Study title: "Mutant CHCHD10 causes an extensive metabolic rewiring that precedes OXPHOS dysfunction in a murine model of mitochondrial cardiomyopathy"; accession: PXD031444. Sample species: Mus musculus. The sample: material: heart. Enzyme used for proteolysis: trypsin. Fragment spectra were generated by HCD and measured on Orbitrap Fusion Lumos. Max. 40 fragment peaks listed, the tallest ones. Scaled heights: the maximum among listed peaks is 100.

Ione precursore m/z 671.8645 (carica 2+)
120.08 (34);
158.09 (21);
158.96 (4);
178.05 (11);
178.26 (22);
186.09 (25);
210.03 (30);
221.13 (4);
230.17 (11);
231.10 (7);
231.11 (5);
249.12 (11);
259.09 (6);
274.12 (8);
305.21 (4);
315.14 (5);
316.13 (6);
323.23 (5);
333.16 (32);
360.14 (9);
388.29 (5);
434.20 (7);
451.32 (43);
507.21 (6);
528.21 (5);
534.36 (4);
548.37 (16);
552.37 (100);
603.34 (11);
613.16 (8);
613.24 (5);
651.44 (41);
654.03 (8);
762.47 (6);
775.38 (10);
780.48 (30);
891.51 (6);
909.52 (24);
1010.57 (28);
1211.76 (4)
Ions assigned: imm(F) = 120.08, a2+ = 158.09, b2+ = 186.09, int FT-CO = 221.13, int TE = 231.10, int FT-H2O = 231.11, int FT = 249.12, int EE = 259.09, cleaved tag = 305.21, b3-H2O+ = 315.14, b3-NH3+ = 316.13, b3+ = 333.16, b4+ = 434.20, y1+ = 451.32, int FTEE = 507.21, y2-H2O+ = 534.36, y2+ = 552.37, y3+ = 651.44, y4-H2O+ = 762.47, y4+ = 780.48, y5-H2O+ = 891.51, y5+ = 909.52, y6+ = 1010.57
Proposed sequence: NAFTEEVTK(+304.21) (secure)
Chemical formula: C53[13C]7H96N12[15N]2O20; Bonds covered: 7 of 8; Neutral mass: 1341.714 Da; Residues whose order the peaks leave open: N1-A2